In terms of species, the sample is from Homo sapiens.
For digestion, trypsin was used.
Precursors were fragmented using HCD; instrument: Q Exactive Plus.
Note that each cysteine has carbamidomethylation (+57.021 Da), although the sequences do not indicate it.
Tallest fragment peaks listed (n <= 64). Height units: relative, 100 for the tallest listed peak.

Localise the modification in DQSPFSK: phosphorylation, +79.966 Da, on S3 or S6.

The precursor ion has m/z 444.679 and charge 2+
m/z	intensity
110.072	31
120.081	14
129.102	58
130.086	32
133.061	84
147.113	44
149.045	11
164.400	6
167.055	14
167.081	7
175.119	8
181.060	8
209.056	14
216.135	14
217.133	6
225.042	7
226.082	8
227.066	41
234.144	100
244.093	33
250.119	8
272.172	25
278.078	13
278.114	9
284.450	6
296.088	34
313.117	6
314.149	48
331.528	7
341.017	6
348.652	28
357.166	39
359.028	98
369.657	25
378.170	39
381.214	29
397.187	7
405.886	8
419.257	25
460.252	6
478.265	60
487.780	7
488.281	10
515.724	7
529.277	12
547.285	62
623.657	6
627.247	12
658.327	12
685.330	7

It is on S3, making the peptide DQS[Phospho]PFSK. Looking at y(2) at 234.144, y(3) at 381.214 and y(4) at 478.265, the match is with S3, not with S6.

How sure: 0.99
Fragment matches:
234.14,y(2)
547.29,y(5)-H3PO4
478.27,y(4)
129.10,y(1)-H2O
147.11,y(1)
227.07,b(2)-NH3
244.09,b(2)
130.09,y(1)-NH3
381.21,y(3)
120.08,imm(F)
216.14,y(2)-H2O
627.25,y(5)-H2O
226.08,b(2)-H2O
460.25,y(4)-H2O
313.12,b(3)-H3PO4